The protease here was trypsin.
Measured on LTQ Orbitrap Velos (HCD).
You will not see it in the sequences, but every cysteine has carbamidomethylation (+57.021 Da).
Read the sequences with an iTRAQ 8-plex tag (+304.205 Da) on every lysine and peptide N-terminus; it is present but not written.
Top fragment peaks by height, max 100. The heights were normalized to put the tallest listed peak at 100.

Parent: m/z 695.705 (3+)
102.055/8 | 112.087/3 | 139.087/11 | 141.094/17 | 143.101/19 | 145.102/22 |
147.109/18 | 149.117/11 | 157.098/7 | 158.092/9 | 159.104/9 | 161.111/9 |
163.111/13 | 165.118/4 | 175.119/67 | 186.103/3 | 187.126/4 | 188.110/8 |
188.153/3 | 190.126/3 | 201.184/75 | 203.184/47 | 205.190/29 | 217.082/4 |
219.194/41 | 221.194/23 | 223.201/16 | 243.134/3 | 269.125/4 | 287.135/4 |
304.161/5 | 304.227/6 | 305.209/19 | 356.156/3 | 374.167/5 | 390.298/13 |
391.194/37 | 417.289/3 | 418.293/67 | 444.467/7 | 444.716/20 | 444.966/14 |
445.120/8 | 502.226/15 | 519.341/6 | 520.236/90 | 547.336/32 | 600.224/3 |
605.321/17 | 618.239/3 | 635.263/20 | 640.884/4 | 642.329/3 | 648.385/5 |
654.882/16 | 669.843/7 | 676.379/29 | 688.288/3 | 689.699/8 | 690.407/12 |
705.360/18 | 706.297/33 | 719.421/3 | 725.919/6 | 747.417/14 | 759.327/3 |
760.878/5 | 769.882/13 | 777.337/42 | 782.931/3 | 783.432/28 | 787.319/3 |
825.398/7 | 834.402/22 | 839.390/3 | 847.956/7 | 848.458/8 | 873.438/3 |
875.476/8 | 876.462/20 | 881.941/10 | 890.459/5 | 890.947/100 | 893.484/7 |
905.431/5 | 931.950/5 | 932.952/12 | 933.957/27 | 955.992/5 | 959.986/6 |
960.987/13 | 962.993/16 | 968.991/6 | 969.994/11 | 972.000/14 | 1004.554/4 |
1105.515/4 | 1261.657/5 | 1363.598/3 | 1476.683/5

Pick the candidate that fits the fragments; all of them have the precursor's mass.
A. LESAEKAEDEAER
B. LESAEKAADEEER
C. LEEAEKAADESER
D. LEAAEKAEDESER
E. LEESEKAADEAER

C, sequence LEEAEKAADESER. Number of matched b and y ions: 8 for A, 7 for B, 23 for C, 13 for D and 10 for E.

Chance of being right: 90%
Peaks accounted for:
- 102.055: imm E
- 112.087: imm R-NH3
- 158.092: y1-NH3
- 175.119: y1
- 217.082: internal ES
- 287.135: y2-NH3
- 304.161: y2
- 305.209: whole tag
- 374.167: y3-NH3
- 390.298: a1
- 391.194: y3
- 418.293: b1
- 502.226: y4-H2O
- 519.341: a2
- 520.236: y4
- 547.336: b2
- 605.321: y8 2+
- 618.239: y5-NH3
- 635.263: y5
- 648.385: a3
- 654.882: b6 2+
- 669.843: y9 2+
- 676.379: b3
- 688.288: y6-H2O
- 689.699: precursor-H2O 3+
- 690.407: b7 2+
- 705.360: y10 2+
- 706.297: y6
- 719.421: a4
- 725.919: b8 2+
- 747.417: b4
- 759.327: y7-H2O
- 760.878: y11-H2O 2+
- 769.882: y11 2+
- 777.337: y7
- 783.432: b9 2+
- 825.398: y12-H2O 2+
- 834.402: y12 2+
- 847.956: b10 2+
- 848.458: a5
- 876.462: b5
- 955.992: b12 2+